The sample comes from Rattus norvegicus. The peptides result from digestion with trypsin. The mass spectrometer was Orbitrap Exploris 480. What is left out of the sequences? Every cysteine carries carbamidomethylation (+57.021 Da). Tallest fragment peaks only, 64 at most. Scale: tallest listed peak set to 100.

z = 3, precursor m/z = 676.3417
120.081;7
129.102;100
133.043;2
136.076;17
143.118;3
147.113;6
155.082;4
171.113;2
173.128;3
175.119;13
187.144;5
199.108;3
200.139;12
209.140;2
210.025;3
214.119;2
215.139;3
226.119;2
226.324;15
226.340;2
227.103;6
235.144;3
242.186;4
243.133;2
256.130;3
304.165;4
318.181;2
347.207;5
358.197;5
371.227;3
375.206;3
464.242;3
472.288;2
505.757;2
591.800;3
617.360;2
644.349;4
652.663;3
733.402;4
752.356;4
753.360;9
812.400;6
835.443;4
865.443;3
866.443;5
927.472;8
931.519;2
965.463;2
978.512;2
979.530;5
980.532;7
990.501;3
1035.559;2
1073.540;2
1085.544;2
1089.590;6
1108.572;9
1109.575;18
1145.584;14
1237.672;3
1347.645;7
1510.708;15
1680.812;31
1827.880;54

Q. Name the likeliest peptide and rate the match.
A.
1. AKFGLYSDQMRENLAQR	99%

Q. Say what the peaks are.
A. {"F immonium": 120.081, "Y immonium": 136.076, "y1+": 175.119, "b2+": 200.139, "FGL internal": 318.181, "b3+": 347.207, "b7-H2O++": 375.206, "y16+++": 652.663, "y13++": 812.400, "y9+": 1145.584, "y11+": 1347.645, "y12+": 1510.708, "y14+": 1680.812, "y15+": 1827.880}